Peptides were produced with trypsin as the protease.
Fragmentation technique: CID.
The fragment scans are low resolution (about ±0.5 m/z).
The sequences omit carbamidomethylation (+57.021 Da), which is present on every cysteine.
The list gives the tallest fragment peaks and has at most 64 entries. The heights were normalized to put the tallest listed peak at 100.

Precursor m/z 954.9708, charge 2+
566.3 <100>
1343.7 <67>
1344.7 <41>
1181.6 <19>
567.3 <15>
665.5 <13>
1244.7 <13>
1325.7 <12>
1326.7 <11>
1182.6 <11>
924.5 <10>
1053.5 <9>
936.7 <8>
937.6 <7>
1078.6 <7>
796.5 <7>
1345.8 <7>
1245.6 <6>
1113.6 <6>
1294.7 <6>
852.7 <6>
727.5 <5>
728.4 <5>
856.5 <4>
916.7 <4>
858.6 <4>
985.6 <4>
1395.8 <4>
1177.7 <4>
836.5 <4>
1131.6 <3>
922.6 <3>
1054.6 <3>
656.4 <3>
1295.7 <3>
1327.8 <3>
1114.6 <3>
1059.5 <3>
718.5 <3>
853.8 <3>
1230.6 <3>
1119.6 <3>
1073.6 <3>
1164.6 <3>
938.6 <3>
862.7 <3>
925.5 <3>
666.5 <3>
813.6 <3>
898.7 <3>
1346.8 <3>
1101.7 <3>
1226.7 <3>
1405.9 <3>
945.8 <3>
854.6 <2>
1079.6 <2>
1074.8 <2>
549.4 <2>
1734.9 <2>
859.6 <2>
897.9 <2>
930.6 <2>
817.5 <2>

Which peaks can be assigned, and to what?
566.3 y4 | 665.5 y5 | 796.5 y6 | 924.5 y7 | 1053.5 y8 | 1181.6 y9 | 1294.7 y10 | 1395.8 y11 | 728.4 b6 | 856.5 b7 | 985.6 b8 | 1113.6 b9 | 1244.7 b10 | 1343.7 b11 | 1734.9 b14 | 549.4 y4-NH3 | 1164.6 y9-NH3 | 1226.7 b10-H2O | 1325.7 b11-H2O | 567.3 y4 isotope | 666.5 y5 isotope | 925.5 y7 isotope | 1054.6 y8 isotope | 1114.6 b9 isotope | 1182.6 y9 isotope | 1245.6 b10 isotope | 1295.7 y10 isotope | 1344.7 b11 isotope

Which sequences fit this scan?
VLDWTLQEQMVPYMR - 99%

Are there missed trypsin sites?
Missed cleavages: none.

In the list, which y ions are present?
y4, y5, y6, y7, y8, y9, y10 and y11.

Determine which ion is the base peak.
m/z 566.3 is y4: the last 4 residues (PYMR), charge 1+.

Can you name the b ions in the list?
b6, b7, b8, b9, b10, b11 and b14.